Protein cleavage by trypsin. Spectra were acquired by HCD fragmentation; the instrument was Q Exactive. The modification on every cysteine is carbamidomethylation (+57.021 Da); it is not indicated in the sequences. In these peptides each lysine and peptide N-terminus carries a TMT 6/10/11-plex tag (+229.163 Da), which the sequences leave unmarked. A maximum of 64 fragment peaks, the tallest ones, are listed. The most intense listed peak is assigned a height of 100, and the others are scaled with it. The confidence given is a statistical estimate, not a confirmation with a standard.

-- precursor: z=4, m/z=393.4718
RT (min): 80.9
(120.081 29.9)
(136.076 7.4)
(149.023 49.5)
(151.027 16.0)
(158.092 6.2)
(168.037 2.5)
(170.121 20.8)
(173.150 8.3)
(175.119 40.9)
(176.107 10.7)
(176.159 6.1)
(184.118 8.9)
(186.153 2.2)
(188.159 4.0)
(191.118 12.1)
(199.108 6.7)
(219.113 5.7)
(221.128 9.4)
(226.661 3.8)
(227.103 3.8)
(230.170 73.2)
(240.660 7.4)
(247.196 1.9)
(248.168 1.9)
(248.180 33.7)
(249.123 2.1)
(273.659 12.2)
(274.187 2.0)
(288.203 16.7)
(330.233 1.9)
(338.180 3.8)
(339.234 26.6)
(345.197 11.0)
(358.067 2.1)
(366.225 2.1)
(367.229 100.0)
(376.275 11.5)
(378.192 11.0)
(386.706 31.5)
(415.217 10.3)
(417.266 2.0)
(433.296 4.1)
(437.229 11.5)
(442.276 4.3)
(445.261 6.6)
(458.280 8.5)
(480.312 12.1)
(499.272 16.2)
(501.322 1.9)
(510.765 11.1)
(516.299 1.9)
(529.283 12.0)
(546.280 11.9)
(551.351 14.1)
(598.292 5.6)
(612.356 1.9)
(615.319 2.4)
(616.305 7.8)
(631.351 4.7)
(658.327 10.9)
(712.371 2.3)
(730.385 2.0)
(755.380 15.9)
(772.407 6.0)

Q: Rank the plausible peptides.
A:
1. HIAFTPESQRR | near certain, 99%

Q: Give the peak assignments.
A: 120.081 imm F | 158.092 y1-NH3+ | 175.119 y1+ | 184.118 b1++ | 191.118 internal-AF-CO | 199.108 internal-TP | 219.113 internal-AF | 221.128 internal-FT-CO | 227.103 internal-PE | 230.170 tag ion | 240.660 b2++ | 249.123 internal-FT | 273.659 y4++ | 338.180 y5++ | 339.234 a1+ | 367.229 b1+ | 378.192 y6-NH3++ | 386.706 y6++ | 437.229 y7++ | 480.312 b2+ | 510.765 y8++ | 529.283 y4-NH3+ | 546.280 y9++ | 551.351 b3+ | 598.292 internal-PESQR | 658.327 y5-NH3+ | 755.380 y6-NH3+ | 772.407 y6+

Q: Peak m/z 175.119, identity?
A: Ion y1+ is the peak at m/z 175.119: the last residue (R), charge 1+.

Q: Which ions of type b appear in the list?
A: b1, b2 and b3.

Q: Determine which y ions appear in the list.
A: y1, y4, y5, y6, y7, y8 and y9.